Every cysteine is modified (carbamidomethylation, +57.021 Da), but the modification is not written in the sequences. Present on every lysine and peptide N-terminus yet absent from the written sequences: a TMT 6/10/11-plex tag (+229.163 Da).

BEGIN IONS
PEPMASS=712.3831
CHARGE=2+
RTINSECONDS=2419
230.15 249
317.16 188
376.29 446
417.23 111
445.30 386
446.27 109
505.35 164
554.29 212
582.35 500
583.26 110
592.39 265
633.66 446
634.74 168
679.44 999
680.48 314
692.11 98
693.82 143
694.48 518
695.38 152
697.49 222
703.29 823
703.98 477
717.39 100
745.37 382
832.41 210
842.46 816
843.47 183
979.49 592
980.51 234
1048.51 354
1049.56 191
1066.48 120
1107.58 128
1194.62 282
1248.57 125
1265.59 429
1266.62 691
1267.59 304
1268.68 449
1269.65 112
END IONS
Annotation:
376.29: y1+
505.35: y2+
592.39: y3+
679.44: y4+
842.46: y5+
979.49: y6+
1107.58: y7+
317.16: b1+
445.30: b2+
582.35: b3+
745.37: b4+
832.41: b5+
1048.51: b7+
417.23: a2+
554.29: a3+
717.39: a4+
703.29: prec-H2O++
446.27: b2+ isotope
583.26: b3+ isotope
680.48: y4+ isotope
843.47: y5+ isotope
980.51: y6+ isotope
1049.56: b7+ isotope
Assignment: SQHYSSEK 0.99
Modified residues: only the fixed ones
Matched intensity: 61%
Protein match: Monocarboxylate transporter 1 (SLC16A1, P53985)
Protein positions: 290-297
Taxon: Homo sapiens

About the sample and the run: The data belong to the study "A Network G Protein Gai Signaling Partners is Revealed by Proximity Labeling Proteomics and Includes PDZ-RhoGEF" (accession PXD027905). Sampled organism(s): Homo sapiens. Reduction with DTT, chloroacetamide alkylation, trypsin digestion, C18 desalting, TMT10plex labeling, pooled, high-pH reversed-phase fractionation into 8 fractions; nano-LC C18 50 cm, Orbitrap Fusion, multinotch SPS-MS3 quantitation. The proteins had been digested by trypsin. The instrument in this experiment was Orbitrap Fusion; ions were fragmented by CID. Low-resolution MS/MS; allow 0.5 m/z on fragment masses.